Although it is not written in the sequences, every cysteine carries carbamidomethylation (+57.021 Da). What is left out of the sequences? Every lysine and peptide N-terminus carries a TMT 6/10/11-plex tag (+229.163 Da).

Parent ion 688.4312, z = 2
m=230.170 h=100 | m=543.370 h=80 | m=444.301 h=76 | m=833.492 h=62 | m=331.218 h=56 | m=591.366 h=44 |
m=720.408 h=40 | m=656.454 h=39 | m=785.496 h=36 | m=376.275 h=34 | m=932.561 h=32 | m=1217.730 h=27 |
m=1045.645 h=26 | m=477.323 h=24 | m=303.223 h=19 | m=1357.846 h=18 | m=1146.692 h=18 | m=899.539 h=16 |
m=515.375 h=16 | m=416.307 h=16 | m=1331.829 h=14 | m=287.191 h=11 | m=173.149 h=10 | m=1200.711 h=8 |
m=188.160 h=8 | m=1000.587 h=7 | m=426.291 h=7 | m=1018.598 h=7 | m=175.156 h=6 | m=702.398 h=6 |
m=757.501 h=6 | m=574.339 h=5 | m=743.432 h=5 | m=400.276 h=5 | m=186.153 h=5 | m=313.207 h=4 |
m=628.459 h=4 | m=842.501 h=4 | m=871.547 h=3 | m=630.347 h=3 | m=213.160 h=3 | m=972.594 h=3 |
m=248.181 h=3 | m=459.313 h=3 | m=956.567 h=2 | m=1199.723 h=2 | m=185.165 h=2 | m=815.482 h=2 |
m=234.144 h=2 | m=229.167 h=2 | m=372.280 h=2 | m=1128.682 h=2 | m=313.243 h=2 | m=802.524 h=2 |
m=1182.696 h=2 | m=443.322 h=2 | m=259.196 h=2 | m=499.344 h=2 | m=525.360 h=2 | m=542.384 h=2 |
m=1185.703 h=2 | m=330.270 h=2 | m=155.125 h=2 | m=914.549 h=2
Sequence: TLVLENTK
ID confidence: 99%
Elemental formula: C56[13C]8H112N12[15N]2O18 | Share of listed intensity explained: 81% | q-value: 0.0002 | Precursor neutral mass: 1374.848 Da | Residues whose order the peaks leave open: none
Labelled peaks:
| m/z | ion |
|---|---|
| 376.275 | y1 |
| 477.323 | y2 |
| 591.366 | y3 |
| 720.408 | y4 |
| 833.492 | y5 |
| 932.561 | y6 |
| 1045.645 | y7 |
| 331.218 | b1 |
| 444.301 | b2 |
| 543.370 | b3 |
| 656.454 | b4 |
| 785.496 | b5 |
| 899.539 | b6 |
| 1000.587 | b7 |
| 459.313 | y2-H2O |
| 574.339 | y3-NH3 |
| 702.398 | y4-H2O |
| 815.482 | y5-H2O |
| 914.549 | y6-H2O |
| 426.291 | b2-H2O |
| 525.360 | b3-H2O |
| 303.223 | a1 |
| 416.307 | a2 |
| 515.375 | a3 |
| 628.459 | a4 |
| 757.501 | a5 |
| 871.547 | a6 |
| 972.594 | a7 |
| 185.165 | LV-CO internal |
| 213.160 | LV internal |
| 230.170 | whole tag |

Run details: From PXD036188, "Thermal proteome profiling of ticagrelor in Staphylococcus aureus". Derived from Staphylococcus aureus. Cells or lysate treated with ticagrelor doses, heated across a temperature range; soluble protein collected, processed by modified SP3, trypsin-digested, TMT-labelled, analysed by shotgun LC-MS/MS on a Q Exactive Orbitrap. Recorded for this sample: tmt mix: ticagrelor doses and temperatures (2D thermal proteome profiling). Digestion was done with trypsin. Data were collected on Q Exactive.